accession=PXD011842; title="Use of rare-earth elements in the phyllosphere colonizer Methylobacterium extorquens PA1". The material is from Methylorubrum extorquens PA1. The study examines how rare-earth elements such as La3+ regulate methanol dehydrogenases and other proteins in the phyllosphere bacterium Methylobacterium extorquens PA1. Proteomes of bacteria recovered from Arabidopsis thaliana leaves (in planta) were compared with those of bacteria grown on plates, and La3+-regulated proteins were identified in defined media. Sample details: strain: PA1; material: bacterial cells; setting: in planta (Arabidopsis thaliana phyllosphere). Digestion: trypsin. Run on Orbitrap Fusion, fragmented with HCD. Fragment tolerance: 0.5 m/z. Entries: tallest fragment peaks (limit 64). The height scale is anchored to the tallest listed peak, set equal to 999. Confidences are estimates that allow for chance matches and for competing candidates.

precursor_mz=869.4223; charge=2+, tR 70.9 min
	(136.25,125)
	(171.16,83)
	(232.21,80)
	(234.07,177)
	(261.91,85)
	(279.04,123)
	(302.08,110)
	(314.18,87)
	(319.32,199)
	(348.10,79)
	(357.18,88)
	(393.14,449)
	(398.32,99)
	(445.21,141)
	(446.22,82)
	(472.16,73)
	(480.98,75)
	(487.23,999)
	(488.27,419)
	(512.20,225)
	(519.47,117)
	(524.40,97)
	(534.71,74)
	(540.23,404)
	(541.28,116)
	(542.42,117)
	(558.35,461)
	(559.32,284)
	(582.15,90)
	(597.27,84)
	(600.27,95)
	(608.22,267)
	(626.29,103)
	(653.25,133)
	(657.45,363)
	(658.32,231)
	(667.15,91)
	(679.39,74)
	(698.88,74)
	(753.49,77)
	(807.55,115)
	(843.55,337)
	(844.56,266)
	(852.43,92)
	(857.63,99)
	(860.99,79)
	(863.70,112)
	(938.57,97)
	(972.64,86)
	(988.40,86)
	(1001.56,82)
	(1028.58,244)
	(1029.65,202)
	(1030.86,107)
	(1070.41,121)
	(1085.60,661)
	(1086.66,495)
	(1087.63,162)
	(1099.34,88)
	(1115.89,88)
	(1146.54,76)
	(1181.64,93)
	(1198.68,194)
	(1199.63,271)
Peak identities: {"y2 +GR": 232.21, "y3 +S": 319.32, "y5 +PA": 487.23, "y6 +A": 558.35, "y7 +V": 657.45, "y8 +W": 843.55, "y10 +GQ": 1028.58, "y11 +G": 1085.60, "y12 +I": 1198.68, "b2 +YD": 279.04, "b3 +N": 393.14, "b4 +F": 540.23, "b5 +I": 653.25, "y12-17": 1181.64, "a4": 512.20, "y5 13C": 488.27, "y10 13C": 1029.65, "y11 13C": 1086.66}
Best hit: YDNFIGGQWVAPASGR, almost certain, 99%
Modified residues: none | Monoisotopic mass: 1736.8271 Da | Error: +1.7 ppm | Intensity explained: 53% | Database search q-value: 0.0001 | Source protein: Aldehyde dehydrogenase (aldA, A0A1S1P1Q5) | Observed mass: 1736.830 Da